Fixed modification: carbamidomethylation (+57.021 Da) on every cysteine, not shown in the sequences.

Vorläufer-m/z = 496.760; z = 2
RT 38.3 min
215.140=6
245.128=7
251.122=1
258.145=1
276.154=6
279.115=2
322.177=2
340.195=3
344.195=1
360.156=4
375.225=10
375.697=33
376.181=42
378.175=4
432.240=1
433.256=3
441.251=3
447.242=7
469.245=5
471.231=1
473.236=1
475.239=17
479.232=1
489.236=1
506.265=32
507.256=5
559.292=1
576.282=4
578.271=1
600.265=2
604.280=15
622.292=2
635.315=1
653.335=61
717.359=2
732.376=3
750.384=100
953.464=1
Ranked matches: {"ELPFMVEK": "secure"}
Mods: none
Formula: C46H73N9O13S
Matched intensity: 78%
Bond coverage: 6 of 7
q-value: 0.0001
Order taken from the database: E7-K8
Labelled peaks: 215.140 -> a2+, 245.128 -> int(PF), 251.122 -> int(FM-CO), 258.145 -> y2-H2O+, 276.154 -> y2+, 279.115 -> int(FM), 322.177 -> b3-H2O+, 375.225 -> y3+, 375.697 -> y6++, 432.240 -> y7++, 469.245 -> b4-H2O+, 475.239 -> int(PFMV), 489.236 -> y4-NH3+, 506.265 -> y4+, 604.280 -> int(PFMVE), 635.315 -> y5-H2O+, 653.335 -> y5+, 717.359 -> b6+, 732.376 -> y6-H2O+, 750.384 -> y6+

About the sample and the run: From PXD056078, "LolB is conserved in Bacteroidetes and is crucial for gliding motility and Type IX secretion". Sample organism: Flavobacterium johnsoniae. Enzyme used for proteolysis: trypsin. Which instrument? timsTOF Pro.